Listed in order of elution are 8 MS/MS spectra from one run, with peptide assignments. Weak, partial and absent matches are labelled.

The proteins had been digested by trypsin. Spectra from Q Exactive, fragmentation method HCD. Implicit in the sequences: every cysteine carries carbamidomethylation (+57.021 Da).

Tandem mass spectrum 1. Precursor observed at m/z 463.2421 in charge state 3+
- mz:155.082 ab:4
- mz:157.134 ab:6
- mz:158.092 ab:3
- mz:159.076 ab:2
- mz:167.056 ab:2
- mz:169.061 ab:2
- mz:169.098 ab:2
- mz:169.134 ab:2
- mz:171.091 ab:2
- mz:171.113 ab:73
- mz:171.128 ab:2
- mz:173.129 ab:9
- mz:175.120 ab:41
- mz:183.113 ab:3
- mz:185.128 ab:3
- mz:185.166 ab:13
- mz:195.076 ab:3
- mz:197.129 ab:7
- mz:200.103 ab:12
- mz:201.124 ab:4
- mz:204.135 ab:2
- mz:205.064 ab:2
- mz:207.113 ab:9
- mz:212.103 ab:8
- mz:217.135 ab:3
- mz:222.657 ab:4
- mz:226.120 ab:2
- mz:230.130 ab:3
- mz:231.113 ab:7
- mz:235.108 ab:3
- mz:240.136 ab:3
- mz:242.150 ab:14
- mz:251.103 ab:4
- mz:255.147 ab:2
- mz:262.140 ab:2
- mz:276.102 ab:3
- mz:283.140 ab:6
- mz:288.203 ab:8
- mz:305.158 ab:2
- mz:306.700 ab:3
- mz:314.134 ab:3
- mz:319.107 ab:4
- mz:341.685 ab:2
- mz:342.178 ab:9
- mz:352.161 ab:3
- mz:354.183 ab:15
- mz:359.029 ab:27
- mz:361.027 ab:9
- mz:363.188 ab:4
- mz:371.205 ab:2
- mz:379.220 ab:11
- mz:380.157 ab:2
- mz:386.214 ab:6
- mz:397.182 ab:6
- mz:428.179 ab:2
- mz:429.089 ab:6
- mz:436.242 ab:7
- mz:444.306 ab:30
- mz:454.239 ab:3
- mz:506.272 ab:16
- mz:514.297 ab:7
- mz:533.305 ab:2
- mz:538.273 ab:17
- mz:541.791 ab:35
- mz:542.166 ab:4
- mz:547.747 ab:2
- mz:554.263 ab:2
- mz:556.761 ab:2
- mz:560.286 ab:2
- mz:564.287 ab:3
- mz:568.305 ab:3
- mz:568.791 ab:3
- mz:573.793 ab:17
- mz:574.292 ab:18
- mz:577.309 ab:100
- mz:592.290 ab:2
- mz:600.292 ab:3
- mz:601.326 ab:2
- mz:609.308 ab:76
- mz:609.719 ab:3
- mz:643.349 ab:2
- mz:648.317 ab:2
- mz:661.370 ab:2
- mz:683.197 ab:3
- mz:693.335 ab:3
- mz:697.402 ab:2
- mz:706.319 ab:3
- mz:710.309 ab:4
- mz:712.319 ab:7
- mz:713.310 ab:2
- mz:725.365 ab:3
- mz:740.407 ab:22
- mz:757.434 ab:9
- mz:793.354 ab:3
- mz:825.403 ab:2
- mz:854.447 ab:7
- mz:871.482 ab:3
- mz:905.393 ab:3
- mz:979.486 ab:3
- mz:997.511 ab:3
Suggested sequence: AVAAGM(ox)NPTDVR(me)R - fairly high, 85%
Assigned peaks: 175.12 y1, 444.31 y3, 222.66 y3(2+), 757.43 y6, 379.22 y6(2+), 871.48 y7, 436.24 y7(2+), 538.27 y9(2+), 573.79 y10(2+), 609.31 y11(2+), 171.11 b2, 242.15 b3, 158.09 y1-NH3, 643.35 y5-NH3, 740.41 y6-NH3, 854.45 y7-NH3, 506.27 y9-CH4SO(2+), 541.79 y10-CH4SO(2+), 577.31 y11-CH4SO(2+), 979.49 b11-CH4SO, 200.10 int. AAG, 205.06 int. GM(ox), 212.10 int. NP, 276.10 int. AGM(ox), 314.13 int. PTD, 319.11 int. GM(ox)N, 428.18 int. NPTD, 574.29 y10(2+) isotope

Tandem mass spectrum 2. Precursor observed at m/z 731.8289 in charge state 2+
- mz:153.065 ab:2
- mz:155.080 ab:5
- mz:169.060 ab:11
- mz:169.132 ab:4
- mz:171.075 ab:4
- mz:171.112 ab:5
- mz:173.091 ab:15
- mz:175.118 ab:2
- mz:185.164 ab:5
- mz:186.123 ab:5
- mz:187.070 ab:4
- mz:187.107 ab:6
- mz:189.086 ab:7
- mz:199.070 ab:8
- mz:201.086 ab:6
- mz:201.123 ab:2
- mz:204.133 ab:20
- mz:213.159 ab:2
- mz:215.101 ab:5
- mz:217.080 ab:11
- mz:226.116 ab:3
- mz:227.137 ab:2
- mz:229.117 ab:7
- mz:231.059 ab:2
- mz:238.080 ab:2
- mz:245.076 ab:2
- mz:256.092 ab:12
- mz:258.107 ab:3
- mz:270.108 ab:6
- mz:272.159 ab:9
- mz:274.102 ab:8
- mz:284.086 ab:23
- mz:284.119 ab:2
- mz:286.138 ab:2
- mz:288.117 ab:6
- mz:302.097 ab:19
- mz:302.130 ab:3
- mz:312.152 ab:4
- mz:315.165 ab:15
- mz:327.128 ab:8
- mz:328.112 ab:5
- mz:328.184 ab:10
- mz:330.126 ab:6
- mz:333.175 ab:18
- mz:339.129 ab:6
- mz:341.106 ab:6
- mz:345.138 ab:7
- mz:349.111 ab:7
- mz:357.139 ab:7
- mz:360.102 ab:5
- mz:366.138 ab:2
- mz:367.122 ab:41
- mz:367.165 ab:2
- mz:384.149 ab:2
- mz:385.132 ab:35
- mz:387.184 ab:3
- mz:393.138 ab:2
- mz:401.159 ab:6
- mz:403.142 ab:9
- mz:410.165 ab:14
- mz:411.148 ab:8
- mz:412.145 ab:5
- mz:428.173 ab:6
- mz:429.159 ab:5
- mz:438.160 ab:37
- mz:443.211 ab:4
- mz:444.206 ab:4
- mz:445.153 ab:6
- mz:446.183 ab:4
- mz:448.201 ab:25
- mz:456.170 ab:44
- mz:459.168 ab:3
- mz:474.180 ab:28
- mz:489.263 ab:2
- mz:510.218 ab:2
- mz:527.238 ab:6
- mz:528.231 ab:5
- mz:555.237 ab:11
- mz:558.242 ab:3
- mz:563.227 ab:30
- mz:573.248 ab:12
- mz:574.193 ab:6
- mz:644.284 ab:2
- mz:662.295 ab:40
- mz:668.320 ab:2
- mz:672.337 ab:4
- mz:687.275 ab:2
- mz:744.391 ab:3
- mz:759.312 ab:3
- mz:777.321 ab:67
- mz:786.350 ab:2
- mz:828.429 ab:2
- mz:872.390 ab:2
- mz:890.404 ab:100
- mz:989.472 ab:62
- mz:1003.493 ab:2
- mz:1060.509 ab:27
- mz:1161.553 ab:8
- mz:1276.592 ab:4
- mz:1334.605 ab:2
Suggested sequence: unidentified

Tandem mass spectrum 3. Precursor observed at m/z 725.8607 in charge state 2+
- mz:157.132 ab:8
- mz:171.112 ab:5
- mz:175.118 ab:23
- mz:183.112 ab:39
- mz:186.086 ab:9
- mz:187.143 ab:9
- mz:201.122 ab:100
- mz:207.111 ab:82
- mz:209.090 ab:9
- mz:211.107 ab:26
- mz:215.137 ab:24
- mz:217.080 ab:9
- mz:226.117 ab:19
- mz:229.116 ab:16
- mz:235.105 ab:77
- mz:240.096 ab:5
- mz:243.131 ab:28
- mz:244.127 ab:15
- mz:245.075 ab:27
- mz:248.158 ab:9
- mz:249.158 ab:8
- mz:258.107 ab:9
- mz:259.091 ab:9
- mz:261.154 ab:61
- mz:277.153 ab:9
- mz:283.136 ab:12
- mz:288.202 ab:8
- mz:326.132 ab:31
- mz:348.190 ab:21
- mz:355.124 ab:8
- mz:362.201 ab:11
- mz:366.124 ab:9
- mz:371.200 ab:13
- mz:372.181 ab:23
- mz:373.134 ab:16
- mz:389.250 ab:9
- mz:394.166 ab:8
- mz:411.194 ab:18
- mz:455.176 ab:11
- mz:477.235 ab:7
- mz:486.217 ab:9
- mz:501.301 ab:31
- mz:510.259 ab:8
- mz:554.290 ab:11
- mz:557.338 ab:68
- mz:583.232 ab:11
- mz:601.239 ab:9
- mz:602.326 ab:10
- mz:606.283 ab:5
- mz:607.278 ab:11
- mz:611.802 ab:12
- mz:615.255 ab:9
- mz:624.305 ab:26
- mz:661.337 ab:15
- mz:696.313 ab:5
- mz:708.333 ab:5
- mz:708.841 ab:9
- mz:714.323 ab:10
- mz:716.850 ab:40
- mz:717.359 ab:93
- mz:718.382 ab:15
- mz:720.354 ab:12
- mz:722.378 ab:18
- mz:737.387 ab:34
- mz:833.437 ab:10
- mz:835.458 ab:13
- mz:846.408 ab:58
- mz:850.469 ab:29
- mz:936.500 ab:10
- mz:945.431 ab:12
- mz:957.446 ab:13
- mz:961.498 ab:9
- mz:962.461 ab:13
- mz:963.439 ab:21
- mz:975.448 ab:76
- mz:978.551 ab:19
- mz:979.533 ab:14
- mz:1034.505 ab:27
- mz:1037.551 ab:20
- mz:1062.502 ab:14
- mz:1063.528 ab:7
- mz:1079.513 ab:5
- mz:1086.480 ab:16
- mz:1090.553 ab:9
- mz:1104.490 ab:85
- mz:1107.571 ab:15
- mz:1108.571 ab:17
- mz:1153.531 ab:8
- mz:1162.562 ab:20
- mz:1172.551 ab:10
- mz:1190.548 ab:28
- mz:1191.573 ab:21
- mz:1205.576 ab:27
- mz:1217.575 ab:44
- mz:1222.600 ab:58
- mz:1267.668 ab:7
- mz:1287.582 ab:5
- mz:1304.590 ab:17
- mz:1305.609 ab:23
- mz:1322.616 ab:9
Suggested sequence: no confident match

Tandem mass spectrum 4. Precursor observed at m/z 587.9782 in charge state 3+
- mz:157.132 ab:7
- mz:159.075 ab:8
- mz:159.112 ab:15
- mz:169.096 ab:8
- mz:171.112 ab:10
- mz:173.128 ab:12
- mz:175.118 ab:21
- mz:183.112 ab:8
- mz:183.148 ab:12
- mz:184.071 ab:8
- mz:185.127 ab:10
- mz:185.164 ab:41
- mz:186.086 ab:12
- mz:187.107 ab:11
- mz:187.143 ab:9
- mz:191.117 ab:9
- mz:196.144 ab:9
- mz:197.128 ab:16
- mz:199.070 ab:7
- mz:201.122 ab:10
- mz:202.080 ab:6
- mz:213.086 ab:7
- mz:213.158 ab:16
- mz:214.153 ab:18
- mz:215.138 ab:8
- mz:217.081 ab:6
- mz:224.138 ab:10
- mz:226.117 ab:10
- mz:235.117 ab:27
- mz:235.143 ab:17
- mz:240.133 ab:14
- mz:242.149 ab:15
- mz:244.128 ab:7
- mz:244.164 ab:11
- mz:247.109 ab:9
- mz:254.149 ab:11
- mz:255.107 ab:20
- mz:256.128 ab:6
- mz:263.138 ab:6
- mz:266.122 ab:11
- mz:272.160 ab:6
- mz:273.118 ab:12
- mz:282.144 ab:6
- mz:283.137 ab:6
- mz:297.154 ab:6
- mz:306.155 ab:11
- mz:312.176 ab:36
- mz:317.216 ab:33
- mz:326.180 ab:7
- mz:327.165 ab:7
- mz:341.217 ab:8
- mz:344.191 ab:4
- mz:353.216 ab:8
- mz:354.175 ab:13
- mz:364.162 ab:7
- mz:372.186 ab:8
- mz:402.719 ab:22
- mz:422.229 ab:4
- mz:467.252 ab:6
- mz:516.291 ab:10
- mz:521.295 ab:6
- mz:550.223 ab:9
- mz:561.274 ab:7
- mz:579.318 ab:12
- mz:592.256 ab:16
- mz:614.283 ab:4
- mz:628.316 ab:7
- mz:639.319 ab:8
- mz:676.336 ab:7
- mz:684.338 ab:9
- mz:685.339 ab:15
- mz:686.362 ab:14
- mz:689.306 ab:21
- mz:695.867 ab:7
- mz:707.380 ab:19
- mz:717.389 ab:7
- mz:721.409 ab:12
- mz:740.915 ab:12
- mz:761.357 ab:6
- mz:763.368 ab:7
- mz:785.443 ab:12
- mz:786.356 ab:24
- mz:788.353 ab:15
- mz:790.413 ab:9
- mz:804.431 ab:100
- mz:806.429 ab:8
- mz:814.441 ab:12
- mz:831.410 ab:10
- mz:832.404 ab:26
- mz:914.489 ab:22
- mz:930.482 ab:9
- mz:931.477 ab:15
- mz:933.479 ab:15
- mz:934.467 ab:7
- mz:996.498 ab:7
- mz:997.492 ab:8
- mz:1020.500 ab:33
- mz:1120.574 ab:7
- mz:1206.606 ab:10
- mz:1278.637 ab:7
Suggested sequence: AGGTVLAAVSEPGSYRPK at M+2 - low, 60%
Assigned peaks: 244.16 y2, 707.38 y6, 804.43 y7, 402.72 y7(2+), 933.48 y8, 1020.50 y9, 186.09 b3

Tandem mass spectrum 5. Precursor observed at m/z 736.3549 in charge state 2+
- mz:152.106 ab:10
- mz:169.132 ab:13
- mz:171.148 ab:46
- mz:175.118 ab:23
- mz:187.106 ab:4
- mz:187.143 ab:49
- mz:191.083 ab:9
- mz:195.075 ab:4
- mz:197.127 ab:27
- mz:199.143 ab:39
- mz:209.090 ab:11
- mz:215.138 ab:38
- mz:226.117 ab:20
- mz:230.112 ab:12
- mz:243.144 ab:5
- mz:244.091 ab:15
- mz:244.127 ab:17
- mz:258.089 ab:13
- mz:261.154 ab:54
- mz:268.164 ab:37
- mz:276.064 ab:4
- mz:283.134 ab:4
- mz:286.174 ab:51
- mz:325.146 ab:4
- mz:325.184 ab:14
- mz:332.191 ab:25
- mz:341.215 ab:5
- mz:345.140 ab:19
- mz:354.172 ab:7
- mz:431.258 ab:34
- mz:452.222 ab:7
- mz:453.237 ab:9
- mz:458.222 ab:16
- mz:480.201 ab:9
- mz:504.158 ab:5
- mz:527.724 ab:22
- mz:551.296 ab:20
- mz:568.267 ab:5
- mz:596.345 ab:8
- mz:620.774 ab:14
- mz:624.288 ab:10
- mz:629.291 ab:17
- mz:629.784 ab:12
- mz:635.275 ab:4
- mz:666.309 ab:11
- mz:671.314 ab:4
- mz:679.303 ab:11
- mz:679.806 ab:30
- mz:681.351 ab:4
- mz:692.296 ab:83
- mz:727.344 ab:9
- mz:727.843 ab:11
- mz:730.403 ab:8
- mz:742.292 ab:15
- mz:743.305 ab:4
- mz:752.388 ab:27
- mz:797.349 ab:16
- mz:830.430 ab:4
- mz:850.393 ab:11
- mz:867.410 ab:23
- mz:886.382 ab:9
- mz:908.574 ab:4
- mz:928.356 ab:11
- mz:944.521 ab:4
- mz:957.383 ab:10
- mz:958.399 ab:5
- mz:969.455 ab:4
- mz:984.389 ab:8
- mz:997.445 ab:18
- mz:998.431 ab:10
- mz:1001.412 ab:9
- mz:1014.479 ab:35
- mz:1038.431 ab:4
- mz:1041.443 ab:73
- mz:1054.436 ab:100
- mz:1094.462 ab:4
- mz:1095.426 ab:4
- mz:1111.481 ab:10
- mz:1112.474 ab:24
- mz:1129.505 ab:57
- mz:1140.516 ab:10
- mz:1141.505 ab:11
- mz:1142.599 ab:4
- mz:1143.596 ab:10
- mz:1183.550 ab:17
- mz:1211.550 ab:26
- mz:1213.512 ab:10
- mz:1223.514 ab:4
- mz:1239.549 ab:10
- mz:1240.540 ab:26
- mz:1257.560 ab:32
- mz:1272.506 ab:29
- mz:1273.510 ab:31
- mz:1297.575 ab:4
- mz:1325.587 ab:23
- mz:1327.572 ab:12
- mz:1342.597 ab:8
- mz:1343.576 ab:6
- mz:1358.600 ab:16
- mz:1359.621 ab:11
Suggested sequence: LTQDFDALDVANK + a sodium ion in place of a proton (+21.982 Da) (site open) - fairly high, 90%
Assigned peaks: 261.15 y2, 332.19 y3, 431.26 y4, 568.27 y5, 681.35 y6, 752.39 y7, 867.41 y8, 1014.48 y9, 1129.51 y10, 1257.56 y11, 629.29 y11(2+), 1358.60 y12, 679.81 y12(2+), 215.14 b2, 458.22 b4, 1041.44 b9, 1140.52 b10, 1211.55 b11, 1325.59 b12, 243.14 y2-H2O, 244.13 y2-NH3, 850.39 y8-NH3, 997.45 y9-NH3, 1112.47 y10-NH3, 1239.55 y11-H2O, 1240.54 y11-NH3, 620.77 y11-NH3(2+), 197.13 b2-H2O, 325.18 b3-H2O, 187.14 a2, 1183.55 a11, 727.34 p-H2O(2+), 727.84 p-NH3(2+), 230.11 int. TQ, 244.09 int. QD, 345.14 int. TQD

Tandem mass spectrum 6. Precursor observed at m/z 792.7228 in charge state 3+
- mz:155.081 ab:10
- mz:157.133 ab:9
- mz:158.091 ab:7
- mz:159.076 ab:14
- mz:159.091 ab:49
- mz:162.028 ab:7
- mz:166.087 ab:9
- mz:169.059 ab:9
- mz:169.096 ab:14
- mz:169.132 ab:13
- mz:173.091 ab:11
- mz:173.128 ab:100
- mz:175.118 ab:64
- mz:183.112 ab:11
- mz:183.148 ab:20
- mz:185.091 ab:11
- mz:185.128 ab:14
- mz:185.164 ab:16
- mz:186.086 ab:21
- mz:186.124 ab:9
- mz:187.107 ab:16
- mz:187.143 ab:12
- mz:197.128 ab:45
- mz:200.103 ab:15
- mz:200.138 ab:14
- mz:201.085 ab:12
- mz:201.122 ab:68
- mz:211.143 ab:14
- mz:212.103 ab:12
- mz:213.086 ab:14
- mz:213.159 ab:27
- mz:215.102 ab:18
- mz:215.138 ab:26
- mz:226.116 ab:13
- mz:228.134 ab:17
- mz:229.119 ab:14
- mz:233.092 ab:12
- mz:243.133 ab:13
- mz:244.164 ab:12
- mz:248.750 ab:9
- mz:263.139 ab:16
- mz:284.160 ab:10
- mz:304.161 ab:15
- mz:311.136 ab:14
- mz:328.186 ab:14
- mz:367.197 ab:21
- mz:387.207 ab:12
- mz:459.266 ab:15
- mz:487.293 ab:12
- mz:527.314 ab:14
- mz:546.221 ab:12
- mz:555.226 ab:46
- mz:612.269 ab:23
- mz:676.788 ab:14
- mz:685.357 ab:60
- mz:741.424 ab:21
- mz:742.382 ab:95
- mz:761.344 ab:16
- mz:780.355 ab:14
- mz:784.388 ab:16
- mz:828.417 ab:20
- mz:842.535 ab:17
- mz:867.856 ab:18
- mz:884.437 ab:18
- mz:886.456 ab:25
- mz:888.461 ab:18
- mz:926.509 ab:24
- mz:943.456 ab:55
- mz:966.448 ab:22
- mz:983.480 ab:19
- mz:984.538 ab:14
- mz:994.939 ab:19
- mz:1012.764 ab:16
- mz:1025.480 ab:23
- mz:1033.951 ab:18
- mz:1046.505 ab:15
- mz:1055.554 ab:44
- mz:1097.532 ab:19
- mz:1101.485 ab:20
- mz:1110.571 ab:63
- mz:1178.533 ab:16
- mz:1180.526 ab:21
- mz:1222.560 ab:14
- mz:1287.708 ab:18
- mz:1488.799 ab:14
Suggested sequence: VDLYDDGHTAIVEAIGPELGNR plus a sodium ion in place of a proton (+21.982 Da), site not determined - fairly high, 90%
Assigned peaks: 175.12 y1, 459.27 y4, 685.36 y6, 742.38 y7, 926.51 y9, 1055.55 y10, 943.46 y18(2+), 215.10 b2, 328.19 b3, 555.23 b10(2+), 761.34 b14(2+), 158.09 y1-NH3, 546.22 b10-H2O(2+), 187.11 a2

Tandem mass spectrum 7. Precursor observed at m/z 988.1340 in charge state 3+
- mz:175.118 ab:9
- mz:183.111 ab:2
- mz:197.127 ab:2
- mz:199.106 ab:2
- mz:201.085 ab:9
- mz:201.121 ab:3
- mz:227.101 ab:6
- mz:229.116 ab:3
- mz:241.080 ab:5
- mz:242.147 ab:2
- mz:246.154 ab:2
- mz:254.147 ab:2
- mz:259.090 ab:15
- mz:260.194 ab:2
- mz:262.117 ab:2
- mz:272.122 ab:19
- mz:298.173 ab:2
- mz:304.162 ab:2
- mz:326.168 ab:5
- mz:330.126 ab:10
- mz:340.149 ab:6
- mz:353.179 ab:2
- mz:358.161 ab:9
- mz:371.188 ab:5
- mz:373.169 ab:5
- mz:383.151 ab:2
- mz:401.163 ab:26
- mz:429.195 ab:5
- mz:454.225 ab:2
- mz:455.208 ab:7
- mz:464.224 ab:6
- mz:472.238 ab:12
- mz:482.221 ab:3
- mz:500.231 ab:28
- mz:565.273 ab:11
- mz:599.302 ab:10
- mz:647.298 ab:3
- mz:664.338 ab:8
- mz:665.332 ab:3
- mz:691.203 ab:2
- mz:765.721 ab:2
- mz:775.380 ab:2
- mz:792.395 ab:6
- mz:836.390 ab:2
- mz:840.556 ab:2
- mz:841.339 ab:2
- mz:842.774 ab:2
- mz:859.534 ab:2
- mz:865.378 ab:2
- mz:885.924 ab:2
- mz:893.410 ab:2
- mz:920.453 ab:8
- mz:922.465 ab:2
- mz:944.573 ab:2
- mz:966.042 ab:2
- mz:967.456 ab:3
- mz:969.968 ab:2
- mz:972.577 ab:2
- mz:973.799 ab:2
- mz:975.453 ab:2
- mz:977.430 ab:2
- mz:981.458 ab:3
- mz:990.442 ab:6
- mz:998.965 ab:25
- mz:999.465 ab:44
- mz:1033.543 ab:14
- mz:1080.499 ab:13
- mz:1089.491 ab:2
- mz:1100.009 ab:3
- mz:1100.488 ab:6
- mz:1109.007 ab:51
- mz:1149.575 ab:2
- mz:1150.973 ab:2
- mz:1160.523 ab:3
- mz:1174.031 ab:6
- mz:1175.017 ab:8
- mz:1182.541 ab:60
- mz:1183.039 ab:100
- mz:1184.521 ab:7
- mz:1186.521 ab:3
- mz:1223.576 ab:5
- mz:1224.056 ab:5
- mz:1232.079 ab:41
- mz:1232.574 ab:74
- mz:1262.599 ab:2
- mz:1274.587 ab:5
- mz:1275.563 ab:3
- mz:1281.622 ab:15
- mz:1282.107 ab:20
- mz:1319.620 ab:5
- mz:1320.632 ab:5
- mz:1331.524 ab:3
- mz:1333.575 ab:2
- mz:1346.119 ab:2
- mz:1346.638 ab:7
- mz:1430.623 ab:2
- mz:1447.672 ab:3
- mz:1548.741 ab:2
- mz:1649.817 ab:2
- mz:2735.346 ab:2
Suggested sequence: no confident match

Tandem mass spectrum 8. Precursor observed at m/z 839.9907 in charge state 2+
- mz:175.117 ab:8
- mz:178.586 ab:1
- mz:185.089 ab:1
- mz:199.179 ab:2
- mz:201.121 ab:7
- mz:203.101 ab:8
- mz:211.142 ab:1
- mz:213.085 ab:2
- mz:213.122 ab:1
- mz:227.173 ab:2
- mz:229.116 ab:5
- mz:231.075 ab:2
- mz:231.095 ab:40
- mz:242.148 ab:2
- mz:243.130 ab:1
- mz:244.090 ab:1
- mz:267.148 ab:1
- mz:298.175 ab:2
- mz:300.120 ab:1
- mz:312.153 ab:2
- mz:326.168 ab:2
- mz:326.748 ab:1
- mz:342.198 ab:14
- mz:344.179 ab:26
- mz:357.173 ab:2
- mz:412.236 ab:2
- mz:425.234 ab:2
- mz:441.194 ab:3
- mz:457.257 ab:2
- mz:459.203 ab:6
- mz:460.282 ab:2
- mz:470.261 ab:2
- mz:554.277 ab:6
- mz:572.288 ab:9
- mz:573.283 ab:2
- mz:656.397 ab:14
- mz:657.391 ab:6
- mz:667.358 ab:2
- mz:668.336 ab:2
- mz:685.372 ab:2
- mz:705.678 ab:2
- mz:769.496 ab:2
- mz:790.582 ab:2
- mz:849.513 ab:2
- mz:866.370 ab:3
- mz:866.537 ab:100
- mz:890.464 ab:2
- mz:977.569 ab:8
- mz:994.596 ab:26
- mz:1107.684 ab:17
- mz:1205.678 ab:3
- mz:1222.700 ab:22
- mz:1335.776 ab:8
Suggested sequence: not identified